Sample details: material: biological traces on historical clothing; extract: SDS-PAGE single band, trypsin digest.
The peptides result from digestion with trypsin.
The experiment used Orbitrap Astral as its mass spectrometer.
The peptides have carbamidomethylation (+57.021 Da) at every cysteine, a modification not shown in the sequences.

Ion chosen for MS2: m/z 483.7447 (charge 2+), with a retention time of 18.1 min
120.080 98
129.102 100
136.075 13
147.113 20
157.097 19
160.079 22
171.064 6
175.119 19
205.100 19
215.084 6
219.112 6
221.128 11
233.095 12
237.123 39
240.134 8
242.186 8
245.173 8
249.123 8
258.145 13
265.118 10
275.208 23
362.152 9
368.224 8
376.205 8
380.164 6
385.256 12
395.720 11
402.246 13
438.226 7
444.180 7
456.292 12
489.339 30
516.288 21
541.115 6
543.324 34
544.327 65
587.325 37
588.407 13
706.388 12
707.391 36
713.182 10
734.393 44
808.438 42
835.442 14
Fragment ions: 175.12 is y1 +R, 402.25 is y4 +GAV, 516.29 is y5 +N, 587.33 is y6 +A, 734.39 is y7 +F, 835.44 is y8 +T, 233.10 is b2 +MT, 380.16 is b3 +F, 215.08 is b2-H2O, 362.15 is b3-H2O, 205.10 is a2, 120.08 is imm. F
Hits:
1. MTFANGAVR | 99%
Modified residues: none | Matched intensity: 32% | Backbone bonds with an ion: 6 of 8 | Stretches of unproven order: G6-V8
Likely also present: GVTYSAPLR [z=2] - 157.10 is b2, 258.15 is b3, 385.26 is y3, 456.29 is y4, 543.32 is y5, 706.39 is y6